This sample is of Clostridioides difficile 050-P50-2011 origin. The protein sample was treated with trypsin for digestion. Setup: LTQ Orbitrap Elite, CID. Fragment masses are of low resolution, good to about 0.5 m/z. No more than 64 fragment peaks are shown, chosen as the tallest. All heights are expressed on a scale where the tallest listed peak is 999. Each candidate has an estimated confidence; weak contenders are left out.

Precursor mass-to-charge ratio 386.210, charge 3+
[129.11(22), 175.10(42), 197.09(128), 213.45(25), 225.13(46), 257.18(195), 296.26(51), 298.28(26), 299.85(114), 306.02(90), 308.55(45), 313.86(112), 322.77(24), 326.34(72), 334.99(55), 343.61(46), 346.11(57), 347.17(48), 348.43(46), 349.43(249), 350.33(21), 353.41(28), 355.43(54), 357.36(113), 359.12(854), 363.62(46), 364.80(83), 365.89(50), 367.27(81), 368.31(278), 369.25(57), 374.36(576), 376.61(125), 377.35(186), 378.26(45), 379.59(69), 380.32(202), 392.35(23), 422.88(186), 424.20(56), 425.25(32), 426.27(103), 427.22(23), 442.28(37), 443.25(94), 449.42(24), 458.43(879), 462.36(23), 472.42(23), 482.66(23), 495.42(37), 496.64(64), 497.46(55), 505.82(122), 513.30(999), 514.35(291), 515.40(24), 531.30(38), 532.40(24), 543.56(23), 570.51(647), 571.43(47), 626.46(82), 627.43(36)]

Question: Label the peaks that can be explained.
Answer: y4 426.27, y5 +S 513.30, y6 +L 626.46, y7++ +A 349.43, y8++ +M[Oxidation] 422.88, y9++ +A 458.43, y9+++ 306.02, b5 531.30, b4-NH3 443.25, b7-H2O++ 357.36, y5++ or b5-H2O++ 257.18, y6++ or b6-H2O++ 313.86, b10++ or y10-H2O++ 505.82, precursor-H2O+++ 380.32, y4 13C 427.22, y5 13C 514.35, y6 13C 627.43

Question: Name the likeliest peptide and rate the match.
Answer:
1. QIAM[Oxidation]ALSAAHK 0.99

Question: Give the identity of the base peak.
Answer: mz=513.30; ion=y5; description=the last 5 residues (SAAHK), charge 1+

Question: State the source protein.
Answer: non-specific serine/threonine protein kinase (pknB, A0A9P3WRT1), residues 116 to 126 (shared; other genes: 3).